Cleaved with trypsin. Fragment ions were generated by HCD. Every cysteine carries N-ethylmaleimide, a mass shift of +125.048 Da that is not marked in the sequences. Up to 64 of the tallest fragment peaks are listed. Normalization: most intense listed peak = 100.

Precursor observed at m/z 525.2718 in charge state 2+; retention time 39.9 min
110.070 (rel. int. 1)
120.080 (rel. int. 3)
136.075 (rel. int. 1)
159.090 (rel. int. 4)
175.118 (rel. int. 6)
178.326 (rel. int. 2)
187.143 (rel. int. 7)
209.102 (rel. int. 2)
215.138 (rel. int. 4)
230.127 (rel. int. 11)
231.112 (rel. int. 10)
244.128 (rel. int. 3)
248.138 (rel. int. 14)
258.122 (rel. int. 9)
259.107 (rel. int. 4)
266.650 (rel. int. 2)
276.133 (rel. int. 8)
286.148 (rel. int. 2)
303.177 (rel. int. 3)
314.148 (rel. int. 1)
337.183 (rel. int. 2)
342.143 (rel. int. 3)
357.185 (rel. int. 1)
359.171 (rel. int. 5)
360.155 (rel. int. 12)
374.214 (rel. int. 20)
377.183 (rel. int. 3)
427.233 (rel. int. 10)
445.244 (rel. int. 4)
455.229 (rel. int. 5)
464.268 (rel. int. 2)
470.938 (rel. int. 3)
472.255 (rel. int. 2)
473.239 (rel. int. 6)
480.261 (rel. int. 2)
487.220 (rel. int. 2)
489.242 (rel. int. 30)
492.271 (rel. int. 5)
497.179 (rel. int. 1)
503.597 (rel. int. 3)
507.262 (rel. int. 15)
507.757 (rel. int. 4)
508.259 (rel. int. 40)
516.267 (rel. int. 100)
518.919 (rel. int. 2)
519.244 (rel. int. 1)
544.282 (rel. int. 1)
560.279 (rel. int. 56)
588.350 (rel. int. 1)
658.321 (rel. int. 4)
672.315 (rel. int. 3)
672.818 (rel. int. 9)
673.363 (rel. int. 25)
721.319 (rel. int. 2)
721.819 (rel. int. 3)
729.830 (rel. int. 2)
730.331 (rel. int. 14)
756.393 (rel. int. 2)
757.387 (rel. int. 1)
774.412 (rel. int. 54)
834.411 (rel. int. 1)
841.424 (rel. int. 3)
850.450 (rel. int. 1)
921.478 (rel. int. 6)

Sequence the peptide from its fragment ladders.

Precursor m/z 525.2718 at 2+ works out to 1048.529 Da neutral mass.

We read the y series from the C-terminus, starting from water plus a proton (19.018):
y1 175.118: +156.100 = R
y2 303.177: +128.059 = Q
y3 374.214: +71.037 = A
y4 489.242: +115.028 = D
y5 560.279: +71.037 = A
y6 673.363: +113.084 = L/I
y7 774.412: +101.049 = T
y8 921.478: +147.066 = F
Going from the last y ion to the whole peptide (MH+): 128.06 = Q

Stepping through the b ions from the N-terminus, beginning from a proton (1.007):
b2 276.133: +275.126 = a gap that could be F + Q, or K + M(+15.99)
b3 377.183: +101.050 = T

With a calculated mass of 1048.530 Da, QFTLADAQR is the matched peptide. The mass differences alone cannot distinguish L from I.

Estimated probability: 99%
Ion assignments: Imm-F (120.080), y1 (175.118), int(TL-CO) (187.143), int(TL) (215.138), a2 (248.138), b2-H2O (258.122), b2-NH3 (259.107), b2 (276.133), y2-NH3 (286.148), y2 (303.177), y6²⁺ (337.183), y3-NH3 (357.185), b3-H2O (359.171), b3-NH3 (360.155), y3 (374.214), b3 (377.183), b4-H2O (472.255), b4-NH3 (473.239), y4 (489.242), precursor-H2O²⁺ (516.267), b5-NH3 (544.282), y5 (560.279), b6-H2O (658.321), y6 (673.363), b7-NH3 (730.331), y7-H2O (756.393), y7-NH3 (757.387), y7 (774.412), y8 (921.478)